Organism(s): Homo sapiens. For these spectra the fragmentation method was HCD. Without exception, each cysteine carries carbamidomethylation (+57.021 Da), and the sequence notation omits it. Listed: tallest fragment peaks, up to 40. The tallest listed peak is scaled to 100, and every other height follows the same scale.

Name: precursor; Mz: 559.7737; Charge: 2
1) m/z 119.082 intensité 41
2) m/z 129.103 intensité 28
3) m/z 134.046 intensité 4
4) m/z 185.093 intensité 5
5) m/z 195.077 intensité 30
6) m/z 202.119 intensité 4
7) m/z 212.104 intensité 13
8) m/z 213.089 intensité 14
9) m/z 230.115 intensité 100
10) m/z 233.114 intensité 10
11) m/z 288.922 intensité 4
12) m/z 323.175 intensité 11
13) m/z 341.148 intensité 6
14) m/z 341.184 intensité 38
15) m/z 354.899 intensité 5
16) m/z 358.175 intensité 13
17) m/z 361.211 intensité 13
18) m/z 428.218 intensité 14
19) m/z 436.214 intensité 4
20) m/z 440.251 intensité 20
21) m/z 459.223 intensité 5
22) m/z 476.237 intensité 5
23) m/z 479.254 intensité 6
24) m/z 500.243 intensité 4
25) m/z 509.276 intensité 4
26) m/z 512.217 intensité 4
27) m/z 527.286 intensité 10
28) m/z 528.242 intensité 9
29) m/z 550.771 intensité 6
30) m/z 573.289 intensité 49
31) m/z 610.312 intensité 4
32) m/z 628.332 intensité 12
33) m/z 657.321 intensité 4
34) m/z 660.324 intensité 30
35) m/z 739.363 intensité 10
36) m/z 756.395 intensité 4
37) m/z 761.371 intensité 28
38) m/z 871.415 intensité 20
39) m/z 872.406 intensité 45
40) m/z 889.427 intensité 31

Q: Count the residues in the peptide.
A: Residue count: 10.

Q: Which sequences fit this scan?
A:
1. TQQTSPDKVD, 99%

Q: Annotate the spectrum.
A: 134.05 is y(1), 233.11 is y(2), 361.21 is y(3), 476.24 is y(4), 573.29 is y(5), 660.32 is y(6), 761.37 is y(7), 889.43 is y(8), 230.12 is b(2), 358.18 is b(3), 459.22 is b(4), 871.42 is y(8)-H2O, 872.41 is y(8)-NH3, 436.21 is y(8)-H2O^2, 500.24 is y(9)-H2O^2, 212.10 is b(2)-H2O, 213.09 is b(2)-NH3, 341.15 is b(3)-NH3, 528.24 is b(5)-H2O, 202.12 is a(2), 550.77 is p-H2O^2, 185.09 is internal SP, 341.18 is internal PDK, 428.22 is internal SPDK, 440.25 is internal PDKV

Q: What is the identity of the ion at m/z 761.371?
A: m/z 761.371 is due to y(7), that is, the last 7 residues (TSPDKVD), charge 1+.

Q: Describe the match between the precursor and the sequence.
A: Theoretical m/z 559.7698; mass error +6.9 ppm.

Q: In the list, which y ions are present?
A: y1, y2, y3, y4, y5, y6, y7 and y8.